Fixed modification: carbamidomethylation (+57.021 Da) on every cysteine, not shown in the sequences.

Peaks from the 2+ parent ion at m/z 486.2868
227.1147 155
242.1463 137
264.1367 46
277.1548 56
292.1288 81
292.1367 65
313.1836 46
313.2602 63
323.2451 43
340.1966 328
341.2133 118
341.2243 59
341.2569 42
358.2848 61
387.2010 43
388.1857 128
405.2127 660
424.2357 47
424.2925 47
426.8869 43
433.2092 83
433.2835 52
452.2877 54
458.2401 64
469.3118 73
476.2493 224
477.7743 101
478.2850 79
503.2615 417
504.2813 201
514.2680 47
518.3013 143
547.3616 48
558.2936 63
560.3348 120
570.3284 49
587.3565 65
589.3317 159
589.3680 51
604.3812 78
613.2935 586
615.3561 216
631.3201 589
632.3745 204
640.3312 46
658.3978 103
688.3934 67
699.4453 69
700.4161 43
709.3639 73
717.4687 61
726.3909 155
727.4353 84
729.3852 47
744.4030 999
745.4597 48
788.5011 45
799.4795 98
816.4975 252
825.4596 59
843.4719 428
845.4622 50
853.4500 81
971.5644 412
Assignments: [(227.1147, "y2+"), (340.1966, "y3+"), (503.2615, "y4+"), (631.3201, "y5+"), (744.4030, "y6+"), (843.4719, "y7+"), (341.2569, "b3+"), (469.3118, "b4+"), (632.3745, "b5+"), (745.4597, "b6+"), (816.4975, "b7+"), (323.2451, "b3-H2O+"), (452.2877, "b4-NH3+"), (615.3561, "b5-NH3+"), (313.2602, "a3+"), (604.3812, "a5+"), (717.4687, "a6+"), (788.5011, "a7+"), (477.7743, "prec-NH3++"), (971.5644, "prec+"), (277.1548, "int YL"), (292.1288, "int QY"), (405.2127, "int IQY"), (476.2493, "int QYLA"), (504.2813, "int VIQY")]
Potential peptides:
* KVIQYLAH [confident]
Mods: none
Theoretical neutral mass: 970.5600 Da
Matched intensity: 63%
Measured neutral mass: 970.559 Da
Peptide ends: one end was not made by the enzyme
Residues whose order the peaks leave open: none

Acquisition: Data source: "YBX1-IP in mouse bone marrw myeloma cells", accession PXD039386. Species sampled: Mus musculus. Experimental condition: material: bone marrow myeloma cells; treatment: immunoprecipitation with anti-YBX1 antibody; extract: YBX1 immunoprecipitate, in-gel trypsin digest. The digest was prepared with trypsin. The instrument was Q Exactive HF, and the fragmentation method was CID.